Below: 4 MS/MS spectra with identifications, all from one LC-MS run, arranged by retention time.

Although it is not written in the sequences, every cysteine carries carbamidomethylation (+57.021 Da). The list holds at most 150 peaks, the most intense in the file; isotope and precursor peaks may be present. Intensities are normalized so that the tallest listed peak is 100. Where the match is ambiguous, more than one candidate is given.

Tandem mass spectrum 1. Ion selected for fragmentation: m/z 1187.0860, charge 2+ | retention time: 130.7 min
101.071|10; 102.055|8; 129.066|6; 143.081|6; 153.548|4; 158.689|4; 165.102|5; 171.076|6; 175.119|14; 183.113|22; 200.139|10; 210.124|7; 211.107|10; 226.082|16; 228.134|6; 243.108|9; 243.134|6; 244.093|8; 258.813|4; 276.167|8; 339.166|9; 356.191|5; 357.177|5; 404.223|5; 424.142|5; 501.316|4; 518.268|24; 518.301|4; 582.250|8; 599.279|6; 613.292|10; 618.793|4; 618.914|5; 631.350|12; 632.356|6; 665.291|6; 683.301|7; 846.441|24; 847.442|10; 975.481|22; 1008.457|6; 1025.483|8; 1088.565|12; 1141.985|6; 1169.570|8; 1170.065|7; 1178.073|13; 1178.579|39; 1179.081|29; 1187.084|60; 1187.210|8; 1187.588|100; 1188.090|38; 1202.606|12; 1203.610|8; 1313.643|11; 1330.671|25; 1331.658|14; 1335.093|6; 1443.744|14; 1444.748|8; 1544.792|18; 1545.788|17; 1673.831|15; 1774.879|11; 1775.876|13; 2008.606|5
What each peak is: 101.07 (a1), 102.06 (imm(E)), 175.12 (y1), 200.14 (a2), 210.12 (b2-H2O), 211.11 (b2-NH3), 226.08 (int. EN-H2O), 228.13 (b2), 243.11 (int. NQ), 243.13 (int. LE), 244.09 (int. EN), 276.17 (y2), 339.17 (b3-H2O), 356.19 (int. IQN), 357.18 (b3), 404.22 (y3), 518.27 (y4), 582.25 (b5-NH3), 599.28 (b5), 631.35 (y5), 632.36 (y5 M+1), 683.30 (b6-NH3), 846.44 (y7), 847.44 (y7 M+1), 975.48 (y8), 1025.48 (b9-H2O), 1088.57 (y9), 1178.07 (p-H2O 2+), 1178.58 (p-NH3 2+), 1179.08 (p-NH3 2+ M+1), 1187.08 (p 2+), 1187.59 (p 2+ M+1), 1188.09 (p 2+ M+2), 1202.61 (y10), 1203.61 (y10 M+1), 1313.64 (y11-NH3), 1330.67 (y11), 1443.74 (y12), 1444.75 (y12 M+1), 1544.79 (y13), 1545.79 (y13 M+1), 1673.83 (y14), 1774.88 (y15), 1775.88 (y15 M+1)
Call: QVENQTETIQNLESQLNQTR, 99%
Matched intensity: 82%

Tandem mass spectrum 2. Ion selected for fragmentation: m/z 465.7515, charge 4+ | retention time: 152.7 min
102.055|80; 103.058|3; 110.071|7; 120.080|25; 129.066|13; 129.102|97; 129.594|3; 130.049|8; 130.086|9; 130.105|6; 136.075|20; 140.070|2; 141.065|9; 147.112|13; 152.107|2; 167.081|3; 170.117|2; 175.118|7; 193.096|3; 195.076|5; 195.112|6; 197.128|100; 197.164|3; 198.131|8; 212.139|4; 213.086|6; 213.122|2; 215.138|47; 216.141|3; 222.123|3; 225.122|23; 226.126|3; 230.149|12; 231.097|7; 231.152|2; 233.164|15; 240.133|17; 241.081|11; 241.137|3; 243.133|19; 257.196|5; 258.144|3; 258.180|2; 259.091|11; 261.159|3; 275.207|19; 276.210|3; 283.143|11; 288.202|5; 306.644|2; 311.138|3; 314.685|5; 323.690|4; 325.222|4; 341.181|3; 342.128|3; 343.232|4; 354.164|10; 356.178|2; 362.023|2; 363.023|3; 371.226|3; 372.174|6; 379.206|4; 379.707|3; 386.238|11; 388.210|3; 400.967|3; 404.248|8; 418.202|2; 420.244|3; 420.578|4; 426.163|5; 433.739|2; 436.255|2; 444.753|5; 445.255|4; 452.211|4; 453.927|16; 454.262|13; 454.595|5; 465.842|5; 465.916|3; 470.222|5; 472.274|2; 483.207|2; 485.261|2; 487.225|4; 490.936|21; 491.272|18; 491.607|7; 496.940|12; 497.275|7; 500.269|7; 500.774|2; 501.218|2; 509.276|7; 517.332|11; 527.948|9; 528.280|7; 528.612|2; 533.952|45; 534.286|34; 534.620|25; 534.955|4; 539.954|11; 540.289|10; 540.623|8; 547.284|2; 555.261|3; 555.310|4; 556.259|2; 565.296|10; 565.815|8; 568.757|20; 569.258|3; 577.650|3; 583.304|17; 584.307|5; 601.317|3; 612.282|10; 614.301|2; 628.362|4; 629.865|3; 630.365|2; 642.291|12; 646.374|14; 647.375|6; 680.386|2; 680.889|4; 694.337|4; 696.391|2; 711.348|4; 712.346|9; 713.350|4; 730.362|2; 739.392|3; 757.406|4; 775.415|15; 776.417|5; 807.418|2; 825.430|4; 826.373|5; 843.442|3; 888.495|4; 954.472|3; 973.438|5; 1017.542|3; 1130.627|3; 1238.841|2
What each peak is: 102.06 (a1), 103.06 (a1 M+1), 129.10 (y1-H2O), 129.59 (y2-NH3 2+), 130.09 (y1-NH3), 147.11 (y1), 215.14 (a2), 216.14 (a2 M+1), 225.12 (b2-H2O), 226.13 (b2-H2O M+1), 243.13 (b2), 257.20 (y2-H2O), 258.18 (y2-NH3), 275.21 (y2), 276.21 (y2 M+1), 314.69 (y5-H2O 2+), 323.69 (y5 2+), 325.22 (int. TKL-H2O), 343.23 (int. TKL), 354.16 (b3-H2O), 371.23 (int. KLE), 372.17 (b3), 379.21 (y6-H2O 2+), 379.71 (y6-H2O 2+ M+1), 386.24 (y3-H2O), 388.21 (y6 2+), 404.25 (y3), 420.24 (y10 3+), 420.58 (y10 3+ M+1), 444.75 (y7 2+), 445.26 (y7 2+ M+1), 453.93 (y11 3+), 454.26 (y11 3+ M+1), 454.60 (y11 3+ M+2), 472.27 (int. ETKL), 483.21 (b4-H2O), 485.26 (int. LEIE), 496.94 (y12 3+), 497.28 (y12 3+ M+1), 500.27 (y8-H2O 2+), 500.77 (y8-H2O 2+ M+1), 501.22 (b4), 509.28 (y8 2+), 517.33 (y4), 539.95 (y13 3+), 540.29 (y13 3+ M+1), 540.62 (y13 3+ M+2), 565.82 (y9 2+), 577.65 (y14 3+), 628.36 (y5-H2O), 629.87 (y10 2+), 630.37 (y10 2+ M+1), 646.37 (y5), 647.38 (y5 M+1), 680.39 (y11 2+), 680.89 (y11 2+ M+1), 712.35 (b6-H2O), 713.35 (b6-H2O M+1), 730.36 (b6), 757.41 (y6-H2O), 775.42 (y6), 776.42 (y6 M+1), 825.43 (b7-H2O), 843.44 (b7), 888.50 (y7), 954.47 (b8-H2O), 1017.54 (y8), 1130.63 (y9)
Call: ELEETKLEIEELEKK, 99%
Matched intensity: 48%
Further peaks fit a co-eluting peptide: IFYFDVGHNER, 3+, precursor 466.23. Ions: 175.12 (y1), 261.16 (b2), 418.20 (y3), 555.26 (y4), 612.28 (y5), 711.35 (y6), 826.37 (y7), 973.44 (y8)

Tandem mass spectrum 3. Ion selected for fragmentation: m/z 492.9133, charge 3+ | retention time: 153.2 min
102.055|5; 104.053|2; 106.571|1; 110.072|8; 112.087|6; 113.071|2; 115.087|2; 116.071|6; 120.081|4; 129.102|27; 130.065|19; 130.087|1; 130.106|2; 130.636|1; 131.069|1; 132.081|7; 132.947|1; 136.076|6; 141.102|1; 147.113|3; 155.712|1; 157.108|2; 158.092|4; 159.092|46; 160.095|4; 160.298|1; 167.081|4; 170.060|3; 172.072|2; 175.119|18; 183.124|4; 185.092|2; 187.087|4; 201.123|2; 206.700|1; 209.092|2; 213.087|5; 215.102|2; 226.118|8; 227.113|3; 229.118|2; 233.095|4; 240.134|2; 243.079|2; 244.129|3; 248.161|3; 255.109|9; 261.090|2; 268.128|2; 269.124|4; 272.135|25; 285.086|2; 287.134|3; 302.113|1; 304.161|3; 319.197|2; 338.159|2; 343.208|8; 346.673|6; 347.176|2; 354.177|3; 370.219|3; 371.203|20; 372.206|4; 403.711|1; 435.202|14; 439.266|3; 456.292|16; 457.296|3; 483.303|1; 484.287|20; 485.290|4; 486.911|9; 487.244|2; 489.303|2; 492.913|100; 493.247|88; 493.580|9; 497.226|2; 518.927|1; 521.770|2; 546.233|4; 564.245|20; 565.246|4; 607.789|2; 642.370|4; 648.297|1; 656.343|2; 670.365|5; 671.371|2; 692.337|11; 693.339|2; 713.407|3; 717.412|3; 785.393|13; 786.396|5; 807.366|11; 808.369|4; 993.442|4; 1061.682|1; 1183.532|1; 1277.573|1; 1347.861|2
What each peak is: 102.06 (imm(E)), 104.05 (imm(M)), 112.09 (imm(R-NH3)), 157.11 (y1-H2O), 158.09 (y1-NH3), 159.09 (imm(W)), 160.10 (imm(W) M+1), 175.12 (y1), 215.10 (int. DV), 233.10 (int. EM-CO), 243.08 (int. EM-H2O), 244.13 (int. DK), 255.11 (b2-NH3), 261.09 (int. EM), 272.14 (b2), 287.13 (y2-NH3), 302.11 (int. WD), 304.16 (y2), 338.16 (y5-NH3 2+), 343.21 (a3), 346.67 (y5 2+), 347.18 (y5 2+ M+1), 354.18 (b3-NH3), 371.20 (b3), 372.21 (b3 M+1), 435.20 (y3), 456.29 (a4), 457.30 (a4 M+1), 484.29 (b4), 485.29 (b4 M+1), 486.91 (p-H2O 3+), 487.24 (p-H2O 3+ M+1), 492.91 (p 3+), 493.25 (p 3+ M+1), 493.58 (p 3+ M+2), 497.23 (y7 2+), 521.77 (b8 2+), 546.23 (y4-H2O), 564.25 (y4), 565.25 (y4 M+1), 642.37 (a5), 670.37 (b5), 671.37 (b5 M+1), 692.34 (y5), 693.34 (y5 M+1), 785.39 (b6), 786.40 (b6 M+1), 807.37 (y6), 808.37 (y6 M+1), 993.44 (y7)
Call: RDVIWDKEMER, 99%
Matched intensity: 75%

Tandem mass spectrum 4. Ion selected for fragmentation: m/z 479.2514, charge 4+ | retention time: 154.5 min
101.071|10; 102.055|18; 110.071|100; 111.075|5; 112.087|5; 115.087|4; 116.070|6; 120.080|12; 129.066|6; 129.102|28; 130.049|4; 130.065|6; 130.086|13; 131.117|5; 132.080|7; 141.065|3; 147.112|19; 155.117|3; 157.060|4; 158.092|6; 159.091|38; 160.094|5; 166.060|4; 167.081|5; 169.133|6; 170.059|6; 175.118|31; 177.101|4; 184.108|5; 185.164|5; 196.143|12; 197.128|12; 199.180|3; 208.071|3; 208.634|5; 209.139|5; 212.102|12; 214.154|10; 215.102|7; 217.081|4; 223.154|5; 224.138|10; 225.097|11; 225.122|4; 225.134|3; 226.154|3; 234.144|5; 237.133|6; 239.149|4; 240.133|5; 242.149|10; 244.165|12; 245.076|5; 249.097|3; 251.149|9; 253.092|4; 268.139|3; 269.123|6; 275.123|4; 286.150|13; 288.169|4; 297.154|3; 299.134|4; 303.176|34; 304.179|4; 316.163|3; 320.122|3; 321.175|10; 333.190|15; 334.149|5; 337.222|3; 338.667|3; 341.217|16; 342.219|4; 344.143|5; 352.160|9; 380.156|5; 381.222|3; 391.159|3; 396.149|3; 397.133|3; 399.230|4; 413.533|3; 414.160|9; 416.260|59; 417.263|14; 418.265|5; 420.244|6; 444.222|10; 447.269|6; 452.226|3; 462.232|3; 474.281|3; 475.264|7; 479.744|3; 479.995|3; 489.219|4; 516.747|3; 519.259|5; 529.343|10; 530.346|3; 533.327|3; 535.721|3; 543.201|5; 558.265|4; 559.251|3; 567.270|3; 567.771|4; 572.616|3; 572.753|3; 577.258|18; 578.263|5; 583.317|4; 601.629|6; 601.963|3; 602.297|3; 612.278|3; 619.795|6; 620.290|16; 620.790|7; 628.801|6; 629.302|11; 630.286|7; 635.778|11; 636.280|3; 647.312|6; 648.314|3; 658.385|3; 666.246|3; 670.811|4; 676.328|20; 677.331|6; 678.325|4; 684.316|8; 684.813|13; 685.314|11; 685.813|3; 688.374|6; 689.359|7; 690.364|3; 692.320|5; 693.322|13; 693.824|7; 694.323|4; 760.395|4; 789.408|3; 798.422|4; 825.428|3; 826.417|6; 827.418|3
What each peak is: 101.07 (a1), 102.06 (imm(E)), 110.07 (imm(H)), 111.08 (imm(H) M+1), 112.09 (imm(R-NH3)), 158.09 (y1-NH3), 175.12 (y1), 184.11 (int. PN-CO), 208.63 (y3 2+), 209.14 (int. HV-CO), 212.10 (int. PN), 214.15 (a2), 215.10 (int. VD), 217.08 (int. DE-CO), 223.15 (int. LH-CO), 224.14 (b2-H2O), 225.10 (int. DH-CO), 225.12 (b2-NH3), 237.13 (int. HV), 242.15 (b2), 245.08 (int. DE), 251.15 (int. LH), 253.09 (int. DH), 286.15 (y2-NH3), 299.13 (int. PNS), 303.18 (y2), 304.18 (y2 M+1), 337.22 (b3-H2O), 352.16 (int. HVD), 399.23 (y3-NH3), 414.16 (int. PNSD), 416.26 (y3), 417.26 (y3 M+1), 418.27 (y3 M+2), 474.28 (b4-H2O), 475.26 (b4-NH3), 489.22 (int. HVDH), 519.26 (b9-NH3 2+), 529.34 (y4), 530.35 (y4 M+1), 543.20 (int. PNSDE), 619.80 (b11-H2O 2+), 620.29 (b11-NH3 2+), 620.79 (b11-NH3 2+ M+1), 628.80 (b11 2+), 658.39 (y5), 684.32 (b12-H2O 2+), 684.81 (b12-NH3 2+), 685.31 (b12-NH3 2+ M+1), 685.81 (b12-NH3 2+ M+2), 688.37 (b6-H2O), 689.36 (b6-NH3), 690.36 (b6-NH3 M+1), 693.32 (b12 2+), 693.82 (b12 2+ M+1), 694.32 (b12 2+ M+2), 825.43 (b7-H2O), 826.42 (b7-NH3), 827.42 (b7-NH3 M+1)
Call: QLLHVDHPNSDEILQR, 90%
Matched intensity: 52%

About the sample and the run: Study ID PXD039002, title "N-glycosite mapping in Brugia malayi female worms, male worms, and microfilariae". The sample is from Brugia malayi. Sample details: material: whole worms; time: adult male; treatment: PNGase F deglycosylation in 18O water; extract: total tryptic peptides (no enrichment). Digestion of the proteins employed trypsin. Spectra were acquired on Q Exactive.